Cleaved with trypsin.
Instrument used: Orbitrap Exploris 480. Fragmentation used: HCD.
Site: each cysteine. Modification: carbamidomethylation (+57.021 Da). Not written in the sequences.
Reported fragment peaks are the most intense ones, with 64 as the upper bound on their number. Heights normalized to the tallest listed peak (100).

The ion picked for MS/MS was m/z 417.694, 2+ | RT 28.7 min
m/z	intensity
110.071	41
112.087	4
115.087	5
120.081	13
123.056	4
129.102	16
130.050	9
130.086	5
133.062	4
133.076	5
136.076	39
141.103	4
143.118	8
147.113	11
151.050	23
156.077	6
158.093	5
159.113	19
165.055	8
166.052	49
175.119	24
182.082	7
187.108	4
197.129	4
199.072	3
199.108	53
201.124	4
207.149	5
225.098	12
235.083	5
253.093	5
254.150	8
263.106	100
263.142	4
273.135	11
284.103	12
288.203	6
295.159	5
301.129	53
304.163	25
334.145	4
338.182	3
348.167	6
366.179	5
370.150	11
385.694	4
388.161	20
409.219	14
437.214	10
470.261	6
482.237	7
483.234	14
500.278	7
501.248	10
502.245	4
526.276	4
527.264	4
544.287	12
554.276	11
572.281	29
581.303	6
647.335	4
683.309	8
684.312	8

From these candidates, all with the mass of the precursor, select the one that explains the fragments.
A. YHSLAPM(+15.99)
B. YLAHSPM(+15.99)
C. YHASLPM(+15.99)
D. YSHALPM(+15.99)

Result: A, YHSLAPM(+15.99). Matched fragment ions of the b and y series: 7 for A, 3 for B, 4 for C and 4 for D.

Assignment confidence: 95%
Peak labels: {"imm. H": 110.07, "imm. Y": 136.08, "y1+": 166.05, "y2-CH4SO+": 199.11, "internal SL": 201.12, "internal HS": 225.10, "y2+": 263.11, "a2+": 273.14, "b2+": 301.13, "y3+": 334.15, "internal HSL": 338.18, "b3-H2O+": 370.15, "prec-CH4SO++": 385.69, "b3+": 388.16, "internal HSLA": 409.22, "y5-CH4SO+": 470.26, "b4-H2O+": 483.23, "b4+": 501.25, "a5+": 544.29, "b5-H2O+": 554.28, "b5+": 572.28}